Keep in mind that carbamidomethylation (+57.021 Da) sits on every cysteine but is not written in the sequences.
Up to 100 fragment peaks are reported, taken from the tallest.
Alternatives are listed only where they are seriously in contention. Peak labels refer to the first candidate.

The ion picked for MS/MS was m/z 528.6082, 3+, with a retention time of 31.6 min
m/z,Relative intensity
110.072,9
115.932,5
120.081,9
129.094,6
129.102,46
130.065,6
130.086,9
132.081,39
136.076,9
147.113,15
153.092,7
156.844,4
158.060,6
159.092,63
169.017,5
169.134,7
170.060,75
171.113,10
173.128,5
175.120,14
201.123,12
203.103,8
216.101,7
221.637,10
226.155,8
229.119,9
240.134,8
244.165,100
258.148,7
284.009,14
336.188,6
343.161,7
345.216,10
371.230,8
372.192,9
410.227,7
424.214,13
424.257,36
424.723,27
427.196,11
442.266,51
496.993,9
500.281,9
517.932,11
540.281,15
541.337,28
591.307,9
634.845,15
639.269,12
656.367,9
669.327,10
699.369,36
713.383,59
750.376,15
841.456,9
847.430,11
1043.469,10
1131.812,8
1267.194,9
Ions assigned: 147.113 [y1] | 244.165 [y2] | 345.216 [y3] | 442.266 [y4] | 221.637 [y4²⁺] | 541.337 [y5] | 656.367 [y6] | 713.383 [y7] | 841.456 [y8] | 634.845 [y12²⁺] | 699.369 [y13²⁺] | 372.192 [b6²⁺] | 1043.469 [b9] | 129.102 [y1-H2O] | 130.086 [y1-NH3] | 226.155 [y2-H2O] | 424.257 [y4-H2O] | 427.196 [b3-NH3] | 540.281 [b4-NH3] | 669.327 [b5-NH3] | 240.134 [int EK-H2O] | 258.148 [int EK] | 371.230 [int EKL] | 159.092 [immonium W]
Suggested sequence: WEKLEGQGDVPTPK (prob. 99%)
Formula: C71H110N18O23
Precursor mass error: +2.3 ppm
Intensity explained: 58%
From protein: Protein SGT1 homolog (SUGT1, Q9Y2Z0)
Protein's organism: Homo sapiens
Neutral mass: 1582.803 Da

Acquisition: Organism: Homo sapiens. Proteolytic enzyme: trypsin. Peptide fragmentation: HCD.